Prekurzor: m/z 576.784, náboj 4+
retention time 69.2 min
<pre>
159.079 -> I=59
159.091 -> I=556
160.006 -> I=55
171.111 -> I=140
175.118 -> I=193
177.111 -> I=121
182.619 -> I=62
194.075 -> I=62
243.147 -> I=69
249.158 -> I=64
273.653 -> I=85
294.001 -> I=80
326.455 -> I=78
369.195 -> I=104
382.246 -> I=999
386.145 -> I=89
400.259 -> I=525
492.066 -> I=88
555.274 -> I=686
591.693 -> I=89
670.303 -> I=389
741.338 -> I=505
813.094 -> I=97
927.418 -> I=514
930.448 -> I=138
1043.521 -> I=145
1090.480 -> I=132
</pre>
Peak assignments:
y1 +R: 175.118
y3 +GH: 369.195
y4 +W: 555.274
y5 +D: 670.303
y6 +A: 741.338
y7 +W: 927.418
y8 +Y: 1090.480
b2 +GL: 171.111
W immonium: 159.091
What it could be:
1. GLALHPQYGYLYWADWGHR as its M+1 isotope | 90%
Modifications: none
Formula: C111H147N29O26
Calculated monoisotopic mass: 2302.1072 Da
Matched intensity: 53%
Cleavages seen: 8 of 18
Species: Homo sapiens
Stretches of unproven order: G1-L2, A3-L11, G17-H18

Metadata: The specimen is from Homo sapiens. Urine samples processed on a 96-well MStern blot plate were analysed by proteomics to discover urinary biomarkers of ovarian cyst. Experimental condition: material: urine; method: MStern blot, Q Exactive, 75 min gradient, DDA. The proteins underwent trypsin digestion. The technique used to fragment the peptides was HCD.